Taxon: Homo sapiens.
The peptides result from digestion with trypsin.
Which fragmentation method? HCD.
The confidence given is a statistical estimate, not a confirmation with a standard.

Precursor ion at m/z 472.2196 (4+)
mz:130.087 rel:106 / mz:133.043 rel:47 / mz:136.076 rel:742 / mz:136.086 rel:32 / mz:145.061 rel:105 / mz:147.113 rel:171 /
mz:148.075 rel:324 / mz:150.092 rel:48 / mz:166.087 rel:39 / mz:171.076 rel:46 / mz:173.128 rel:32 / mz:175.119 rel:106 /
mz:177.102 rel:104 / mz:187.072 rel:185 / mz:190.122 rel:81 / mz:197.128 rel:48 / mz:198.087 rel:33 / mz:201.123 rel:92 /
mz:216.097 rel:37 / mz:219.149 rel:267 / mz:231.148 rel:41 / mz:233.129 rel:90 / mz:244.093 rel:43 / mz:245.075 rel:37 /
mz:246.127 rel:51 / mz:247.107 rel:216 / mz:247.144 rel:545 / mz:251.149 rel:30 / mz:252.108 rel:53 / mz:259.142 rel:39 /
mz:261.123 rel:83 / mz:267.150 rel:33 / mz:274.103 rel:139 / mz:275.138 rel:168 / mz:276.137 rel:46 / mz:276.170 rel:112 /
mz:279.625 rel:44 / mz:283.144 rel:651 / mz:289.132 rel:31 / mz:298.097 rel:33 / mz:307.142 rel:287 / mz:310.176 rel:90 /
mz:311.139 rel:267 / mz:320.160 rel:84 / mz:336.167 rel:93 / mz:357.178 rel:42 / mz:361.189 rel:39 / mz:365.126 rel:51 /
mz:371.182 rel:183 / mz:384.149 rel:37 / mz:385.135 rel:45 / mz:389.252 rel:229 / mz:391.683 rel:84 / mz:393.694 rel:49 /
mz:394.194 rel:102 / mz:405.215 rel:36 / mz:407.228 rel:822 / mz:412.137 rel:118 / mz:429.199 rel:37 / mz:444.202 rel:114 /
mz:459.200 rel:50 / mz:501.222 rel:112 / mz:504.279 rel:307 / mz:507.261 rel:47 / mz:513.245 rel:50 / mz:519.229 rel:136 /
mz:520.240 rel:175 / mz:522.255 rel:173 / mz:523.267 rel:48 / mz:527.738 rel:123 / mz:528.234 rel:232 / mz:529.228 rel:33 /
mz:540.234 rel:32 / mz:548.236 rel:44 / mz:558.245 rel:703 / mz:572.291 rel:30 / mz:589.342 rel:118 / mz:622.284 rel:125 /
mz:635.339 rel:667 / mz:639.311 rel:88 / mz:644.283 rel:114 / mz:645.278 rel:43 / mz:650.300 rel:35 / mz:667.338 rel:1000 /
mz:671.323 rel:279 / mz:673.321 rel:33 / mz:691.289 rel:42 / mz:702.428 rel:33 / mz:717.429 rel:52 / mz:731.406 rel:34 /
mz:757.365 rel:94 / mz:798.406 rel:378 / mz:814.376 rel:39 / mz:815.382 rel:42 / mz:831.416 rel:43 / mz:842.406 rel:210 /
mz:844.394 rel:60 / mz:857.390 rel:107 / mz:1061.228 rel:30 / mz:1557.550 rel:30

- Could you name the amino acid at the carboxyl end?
  K, that is, lysine.

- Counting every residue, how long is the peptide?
  The peptide has 16 residues.

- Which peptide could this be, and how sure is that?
  * FKEDFFQSGEIGGHC(+57.02)K | 99%

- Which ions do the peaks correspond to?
  - 130.087: y1-NH3
- 133.043: Imm-C(cam)
- 147.113: y1
- 252.108: b4-NH3++
- 259.142: b2-NH3
- 274.103: internal-SGE
- 276.170: b2
- 279.625: y5++
- 289.132: y2-H2O
- 307.142: y2
- 336.167: y6++
- 357.178: internal-GEIG
- 391.683: y7-H2O++
- 405.215: b3
- 412.137: internal-GGHC(+57.02)
- 429.199: y8++
- 444.202: y3
- 501.222: y4
- 520.240: b4
- 527.738: y10-H2O++
- 528.234: y10-NH3++
- 558.245: y5
- 671.323: y6
- 814.376: b6
- 857.390: y8

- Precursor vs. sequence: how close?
  Referenced to the computed m/z of 472.2189, the error is +1.5 ppm.

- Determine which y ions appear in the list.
  y1, y2, y3, y4, y5, y6 and y8.